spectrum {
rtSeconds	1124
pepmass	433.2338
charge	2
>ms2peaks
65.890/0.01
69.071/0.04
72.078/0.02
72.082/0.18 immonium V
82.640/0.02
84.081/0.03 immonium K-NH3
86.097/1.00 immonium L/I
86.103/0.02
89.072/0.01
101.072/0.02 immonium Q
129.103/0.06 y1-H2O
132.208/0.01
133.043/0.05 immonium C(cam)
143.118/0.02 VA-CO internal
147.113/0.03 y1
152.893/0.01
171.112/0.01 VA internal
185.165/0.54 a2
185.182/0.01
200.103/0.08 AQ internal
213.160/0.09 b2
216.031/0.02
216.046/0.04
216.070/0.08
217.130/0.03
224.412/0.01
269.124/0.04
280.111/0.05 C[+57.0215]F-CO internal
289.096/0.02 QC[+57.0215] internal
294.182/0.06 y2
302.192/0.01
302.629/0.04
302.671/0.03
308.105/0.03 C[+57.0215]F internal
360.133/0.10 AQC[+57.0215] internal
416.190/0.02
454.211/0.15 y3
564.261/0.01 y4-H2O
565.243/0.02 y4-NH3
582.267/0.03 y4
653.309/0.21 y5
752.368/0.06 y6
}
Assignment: IVAQC[+57.0215]FK 99%
Chemical formula: C39H64N10O10S
Precursor error: +0.3 ppm
Bond coverage: 6 of 6
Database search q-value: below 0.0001
Protein match: Citrate synthase (EmuJ_001028500, A0A068YK77)
Residues: 377-383
Protein's organism: Echinococcus multilocularis
Neutral mass: 864.453 Da
Stretches of unproven order: none

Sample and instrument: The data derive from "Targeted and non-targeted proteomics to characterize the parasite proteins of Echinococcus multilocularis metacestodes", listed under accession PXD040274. The specimen is from Echinococcus multilocularis. Protein digestion was performed with trypsin. Fragmentation: HCD.